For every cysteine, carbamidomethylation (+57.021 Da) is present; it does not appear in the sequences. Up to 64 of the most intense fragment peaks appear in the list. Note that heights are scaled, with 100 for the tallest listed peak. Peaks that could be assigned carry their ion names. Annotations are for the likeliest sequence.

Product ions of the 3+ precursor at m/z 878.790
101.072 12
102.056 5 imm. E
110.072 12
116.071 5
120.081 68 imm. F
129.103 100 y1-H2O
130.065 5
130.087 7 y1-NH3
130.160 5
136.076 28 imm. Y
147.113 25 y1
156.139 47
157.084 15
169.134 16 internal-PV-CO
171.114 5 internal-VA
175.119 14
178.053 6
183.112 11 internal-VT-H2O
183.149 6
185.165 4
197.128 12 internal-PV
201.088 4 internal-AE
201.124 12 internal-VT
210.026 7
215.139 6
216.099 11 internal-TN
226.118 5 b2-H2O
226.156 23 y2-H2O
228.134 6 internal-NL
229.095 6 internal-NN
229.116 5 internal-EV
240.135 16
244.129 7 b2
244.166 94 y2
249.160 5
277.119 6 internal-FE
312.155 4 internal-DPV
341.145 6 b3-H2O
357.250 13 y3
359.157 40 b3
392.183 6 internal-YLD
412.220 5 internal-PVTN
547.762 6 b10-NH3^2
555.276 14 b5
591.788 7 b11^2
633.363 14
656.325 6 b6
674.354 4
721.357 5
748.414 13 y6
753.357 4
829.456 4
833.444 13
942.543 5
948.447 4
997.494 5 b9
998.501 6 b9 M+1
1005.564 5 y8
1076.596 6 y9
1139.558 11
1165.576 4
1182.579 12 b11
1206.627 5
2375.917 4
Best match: KDDPVTNLNNAFEVAEKYLDIPK selected as M+1
Probability correct: 0.90
Mods: none | Formula: C118H185N29O39 | Calculated monoisotopic mass: 2632.3384 Da | Explained intensity: 72% | Bond coverage: 12 of 22

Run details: Sample species: Homo sapiens. Recorded for this sample: material: peripheral blood mononuclear cells; treatment: untreated control; extract: cytoplasmic proteins; method: LC-MS/MS, Q Exactive. Protease: trypsin. The fragmentation method was HCD.